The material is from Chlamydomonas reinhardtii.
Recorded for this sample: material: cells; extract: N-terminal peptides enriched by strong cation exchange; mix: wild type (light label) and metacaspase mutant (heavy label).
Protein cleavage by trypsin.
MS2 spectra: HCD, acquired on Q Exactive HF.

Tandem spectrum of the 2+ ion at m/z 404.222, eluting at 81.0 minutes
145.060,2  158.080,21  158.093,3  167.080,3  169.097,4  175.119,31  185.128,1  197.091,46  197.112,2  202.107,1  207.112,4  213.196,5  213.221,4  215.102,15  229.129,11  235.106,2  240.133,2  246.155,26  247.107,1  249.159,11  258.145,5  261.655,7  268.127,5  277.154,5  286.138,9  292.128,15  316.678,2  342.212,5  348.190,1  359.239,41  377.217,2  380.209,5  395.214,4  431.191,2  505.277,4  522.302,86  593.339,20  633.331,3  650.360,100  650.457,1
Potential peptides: {"VDAYLAR": "98%"}
Modified residues: none | Elemental formula: C36H58N10O11 | Calculated mass: 806.4287 Da | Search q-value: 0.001 | Taxon: Chlamydomonas reinhardtii | Observed mass: 806.429 Da
Ion assignments: 158.093 y1-NH3, 175.119 y1, 185.128 int LA, 197.091 b2-H2O, 207.112 int AY-CO, 215.102 b2, 229.129 y2-NH3, 235.106 int AY, 246.155 y2, 249.159 int YL-CO, 258.145 a3, 261.655 y4(2+), 268.127 b3-H2O, 277.154 int YL, 286.138 b3, 342.212 y3-NH3, 348.190 int AYL, 359.239 y3, 395.214 prec-H2O(2+), 431.191 b4-H2O, 505.277 y4-NH3, 522.302 y4, 593.339 y5